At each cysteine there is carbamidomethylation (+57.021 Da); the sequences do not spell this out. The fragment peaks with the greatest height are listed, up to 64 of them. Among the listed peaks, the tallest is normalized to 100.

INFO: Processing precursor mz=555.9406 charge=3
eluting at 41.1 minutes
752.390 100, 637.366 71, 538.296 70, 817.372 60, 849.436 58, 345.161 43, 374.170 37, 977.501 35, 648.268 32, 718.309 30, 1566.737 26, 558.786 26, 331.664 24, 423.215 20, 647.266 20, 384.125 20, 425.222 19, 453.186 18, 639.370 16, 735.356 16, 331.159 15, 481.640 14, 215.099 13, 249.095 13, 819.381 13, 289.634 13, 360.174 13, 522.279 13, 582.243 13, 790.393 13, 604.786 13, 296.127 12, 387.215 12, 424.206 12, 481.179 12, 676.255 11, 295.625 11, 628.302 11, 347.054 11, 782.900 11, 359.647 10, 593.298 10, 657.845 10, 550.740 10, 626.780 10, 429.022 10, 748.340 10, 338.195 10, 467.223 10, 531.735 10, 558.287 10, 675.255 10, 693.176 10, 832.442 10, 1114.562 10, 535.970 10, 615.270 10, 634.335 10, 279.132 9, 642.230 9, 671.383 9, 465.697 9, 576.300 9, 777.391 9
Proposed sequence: VHWEHGAPDVSLYR
Reliability: 0.99
Calculated mass: 1664.8059 Da | Share of listed intensity explained: 45% | Cleavages seen: 8 of 13 | Neutral mass: 1664.800 Da
Labelled peaks: y4 538.296 | y5 637.366 | y6 752.390 | y7 849.436 | y7++ 425.222 | y9 977.501 | y10 1114.562 | y13 1566.737 | b3 423.215 | b5++ 345.161 | b7 817.372 | y6-NH3 735.356 | internal-HWE 453.186

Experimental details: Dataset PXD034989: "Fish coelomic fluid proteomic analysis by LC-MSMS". Proteins were subjected to digestion with trypsin. Recorded on timsTOF Pro.